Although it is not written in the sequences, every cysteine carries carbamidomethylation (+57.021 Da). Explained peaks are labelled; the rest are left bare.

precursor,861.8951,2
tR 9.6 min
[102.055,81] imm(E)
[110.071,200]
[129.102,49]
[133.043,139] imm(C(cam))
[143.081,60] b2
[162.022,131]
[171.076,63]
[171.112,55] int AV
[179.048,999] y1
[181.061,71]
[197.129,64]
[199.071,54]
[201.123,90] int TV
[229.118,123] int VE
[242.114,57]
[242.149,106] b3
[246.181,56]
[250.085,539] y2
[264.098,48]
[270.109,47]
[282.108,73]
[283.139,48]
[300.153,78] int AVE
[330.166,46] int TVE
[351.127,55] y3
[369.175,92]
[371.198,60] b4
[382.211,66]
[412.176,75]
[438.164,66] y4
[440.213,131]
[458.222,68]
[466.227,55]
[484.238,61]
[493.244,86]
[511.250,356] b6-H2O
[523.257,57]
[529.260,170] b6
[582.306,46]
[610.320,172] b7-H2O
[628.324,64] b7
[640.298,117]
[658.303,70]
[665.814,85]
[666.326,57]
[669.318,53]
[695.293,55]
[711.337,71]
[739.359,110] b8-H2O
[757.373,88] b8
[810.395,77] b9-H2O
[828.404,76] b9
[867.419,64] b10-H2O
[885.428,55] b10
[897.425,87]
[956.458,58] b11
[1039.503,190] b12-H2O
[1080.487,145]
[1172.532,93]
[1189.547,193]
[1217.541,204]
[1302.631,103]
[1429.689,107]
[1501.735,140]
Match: AAVEGTVEAGATVESTAC (prob. 0.99)
Theoretical neutral mass: 1721.7778 Da
Mass error: -1.2 ppm
Intensity explained: 55%
Bond coverage: 13 of 17
Observed mass: 1721.776 Da
Stretches of unproven order: G5-T6, T12-E14

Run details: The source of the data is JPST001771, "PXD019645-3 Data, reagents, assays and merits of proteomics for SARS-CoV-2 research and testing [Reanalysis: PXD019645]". Cleaved with trypsin. Data were collected on Orbitrap Fusion Lumos.